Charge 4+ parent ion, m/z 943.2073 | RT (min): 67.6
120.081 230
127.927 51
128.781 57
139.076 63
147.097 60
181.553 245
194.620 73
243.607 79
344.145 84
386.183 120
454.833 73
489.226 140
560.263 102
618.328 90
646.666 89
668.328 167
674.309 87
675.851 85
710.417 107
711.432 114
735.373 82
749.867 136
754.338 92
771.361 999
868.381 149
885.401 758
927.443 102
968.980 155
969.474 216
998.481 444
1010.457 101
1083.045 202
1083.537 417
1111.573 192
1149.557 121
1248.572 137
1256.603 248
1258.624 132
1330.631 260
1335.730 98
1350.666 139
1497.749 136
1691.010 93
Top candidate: YMRDKLDTLVDFPINDLDMSEFLINPNAGPC[Carbamidomethyl]R
Chance of being right: 0.90
Mods: carbamidomethylation on C31
Formula: C165H257N43O52S3
Error: +1.4 ppm
Source protein: Ubiquitin carboxyl-terminal hydrolase 15 (USP15, Q9Y4E8)
Organism: Homo sapiens
Matched peaks: imm F 120.081; DLD internal 344.145; y7++ 386.183; y4 489.226; y5 560.263; b10++ 618.328; PINDLD internal 668.328; y6 674.309; b11++ 675.851; y7-NH3 754.338; y7 771.361; y8-NH3 868.381; y8 885.401; b16++ 968.980; b16++ isotope 969.474; y9 998.481; b18++ 1083.045; b18++ isotope 1083.537; y10 1111.573; b21++ 1256.603; y11 1258.624; b11 1350.666; b12 1497.749

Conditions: This one is from Homo sapiens. Conditions of this sample: strain: HAP1; material: cells; genotype: ADO knockout, transfected with JUNB-FLAG plasmid; health: chronic myelogenous leukemia derived cell line; treatment: non-targeting control siRNA; dose: 25 nM siRNA; medium: IMDM; extract: JUNB-FLAG immunoprecipitation (Flag-Trap), Arg-C digest. Instrument: Orbitrap Eclipse, HCD.